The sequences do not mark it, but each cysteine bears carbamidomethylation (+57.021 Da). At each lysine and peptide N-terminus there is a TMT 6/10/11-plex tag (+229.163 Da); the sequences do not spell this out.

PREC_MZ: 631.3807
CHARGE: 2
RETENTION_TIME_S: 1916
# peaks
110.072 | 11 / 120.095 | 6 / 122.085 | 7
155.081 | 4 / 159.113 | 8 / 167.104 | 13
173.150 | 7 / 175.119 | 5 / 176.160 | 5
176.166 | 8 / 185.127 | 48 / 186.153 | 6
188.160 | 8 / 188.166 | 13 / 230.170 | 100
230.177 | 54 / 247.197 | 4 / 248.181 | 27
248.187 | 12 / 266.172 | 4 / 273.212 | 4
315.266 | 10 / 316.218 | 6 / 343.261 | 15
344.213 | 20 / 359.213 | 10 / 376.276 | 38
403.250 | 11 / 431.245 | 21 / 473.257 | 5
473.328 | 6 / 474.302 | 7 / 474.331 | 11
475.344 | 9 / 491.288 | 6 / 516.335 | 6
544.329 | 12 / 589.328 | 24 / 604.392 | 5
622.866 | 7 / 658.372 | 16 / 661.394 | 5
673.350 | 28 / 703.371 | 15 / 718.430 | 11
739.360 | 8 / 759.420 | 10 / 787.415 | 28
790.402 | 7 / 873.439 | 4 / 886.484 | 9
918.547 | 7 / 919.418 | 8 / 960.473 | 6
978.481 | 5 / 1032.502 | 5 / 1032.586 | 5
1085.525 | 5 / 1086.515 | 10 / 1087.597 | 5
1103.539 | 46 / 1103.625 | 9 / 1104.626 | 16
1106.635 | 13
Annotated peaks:
- 376.276: y1
- 475.344: y2
- 604.392: y3
- 718.430: y4
- 918.547: y6
- 344.213: b1
- 431.245: b2
- 544.329: b3
- 658.372: b4
- 787.415: b5
- 886.484: b6
- 316.218: a1
- 403.250: a2
- 516.335: a3
- 759.420: a5
- 622.866: parent-NH3++
- 230.170: tag ion
Suggested sequence: NSLNEVK
Reliability: 99%
Runners-up: none close
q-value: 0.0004; From protein: Cap-specific mRNA (nucleoside-2'-O-)-methyltransferase 2 (CMTR2, Q8IYT2); Position in protein: 68-74; Taxon: Homo sapiens; Order taken from the database: none

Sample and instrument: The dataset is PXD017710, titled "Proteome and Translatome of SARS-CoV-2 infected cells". The sample was taken from Homo sapiens. The sample: run type: fraction series; material: cells; fraction: 4. Digestion protease: trypsin. Data were collected with HCD fragmentation on Q Exactive HF.